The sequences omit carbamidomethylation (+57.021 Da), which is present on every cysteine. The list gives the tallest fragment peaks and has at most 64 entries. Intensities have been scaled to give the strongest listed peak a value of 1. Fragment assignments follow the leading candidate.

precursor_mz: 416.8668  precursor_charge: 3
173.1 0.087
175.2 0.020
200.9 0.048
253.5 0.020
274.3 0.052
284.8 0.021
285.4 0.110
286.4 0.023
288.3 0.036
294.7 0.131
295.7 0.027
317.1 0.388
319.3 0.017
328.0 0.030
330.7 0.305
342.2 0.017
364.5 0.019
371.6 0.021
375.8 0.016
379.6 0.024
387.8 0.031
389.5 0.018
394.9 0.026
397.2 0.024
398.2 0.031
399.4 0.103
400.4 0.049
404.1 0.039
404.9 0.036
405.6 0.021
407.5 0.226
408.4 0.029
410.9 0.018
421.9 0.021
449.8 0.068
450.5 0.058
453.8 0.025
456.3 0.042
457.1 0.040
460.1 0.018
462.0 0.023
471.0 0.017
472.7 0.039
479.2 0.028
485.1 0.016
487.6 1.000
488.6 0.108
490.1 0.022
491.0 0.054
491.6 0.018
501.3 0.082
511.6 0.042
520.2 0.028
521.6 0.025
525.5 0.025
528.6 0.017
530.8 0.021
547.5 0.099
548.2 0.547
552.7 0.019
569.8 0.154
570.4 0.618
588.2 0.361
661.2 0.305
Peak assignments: 294.7 (y5++); 404.1 (y3); 548.2 (b4); 588.2 (y5); 661.2 (b5)
Likeliest peptide: KVCCLPSNDR
Reliability: 99%
Monoisotopic mass: 1247.5751 Da; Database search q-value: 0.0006; Species: Trichococcus patagoniensis; Precursor neutral mass: 1247.579 Da; Residues the ladder does not order: K1-C4, P6-S7, N8-R10

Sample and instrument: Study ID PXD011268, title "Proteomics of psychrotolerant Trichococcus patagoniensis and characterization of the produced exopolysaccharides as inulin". The biological source of the sample is Trichococcus patagoniensis. Cells lysed by French press; 40 µg protein run briefly on SDS gel, Coomassie stained, reduced and carbamidomethylated, cut into 4 slices, in-gel trypsin digestion; nanoLC–LTQ-Orbitrap XL MS/MS. Conditions of this sample: strain: DSM 18806T; material: cells; treatment: growth at 0 °C; extract: French press lysate, in-gel tryptic digest; fraction: gel slice d. Proteins were digested with trypsin. Frag. method: CID. Fragments were measured at unit resolution, so match them within 0.5 m/z.